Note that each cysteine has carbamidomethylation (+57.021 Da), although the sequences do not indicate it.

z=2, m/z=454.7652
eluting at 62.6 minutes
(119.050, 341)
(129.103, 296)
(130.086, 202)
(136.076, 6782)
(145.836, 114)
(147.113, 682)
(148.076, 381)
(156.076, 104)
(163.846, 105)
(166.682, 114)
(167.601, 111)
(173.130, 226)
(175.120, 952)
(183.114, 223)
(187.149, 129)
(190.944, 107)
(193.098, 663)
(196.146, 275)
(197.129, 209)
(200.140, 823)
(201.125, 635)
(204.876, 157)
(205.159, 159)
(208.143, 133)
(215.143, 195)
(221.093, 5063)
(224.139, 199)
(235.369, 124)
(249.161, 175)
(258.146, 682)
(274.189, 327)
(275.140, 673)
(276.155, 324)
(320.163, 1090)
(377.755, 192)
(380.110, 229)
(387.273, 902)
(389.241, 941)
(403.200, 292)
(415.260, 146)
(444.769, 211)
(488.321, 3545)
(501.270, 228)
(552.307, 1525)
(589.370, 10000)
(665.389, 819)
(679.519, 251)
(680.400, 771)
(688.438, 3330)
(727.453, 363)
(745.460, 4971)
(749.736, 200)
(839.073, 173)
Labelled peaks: y5 589.370, Y immonium 136.076, b2 221.093, y7 745.460, y4 488.321, y6 688.438, b3 320.163, y1 175.120, y3 387.273, int(GVT) 258.146, a2 193.098, int(VT) 201.125, y7-H2O 727.453, y2 274.189, b4-H2O 403.200, int(VT-CO) 173.130, int(VT-H2O) 183.114, int(VTTL) 415.260
Leading candidate: YGVTTLVR, probability 50%; or YGVTTIVR, probability 50%
The sequence fits with Ile and with Leu.

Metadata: Source species: Homo sapiens. Digestion: trypsin. Note that fragmentation was by HCD.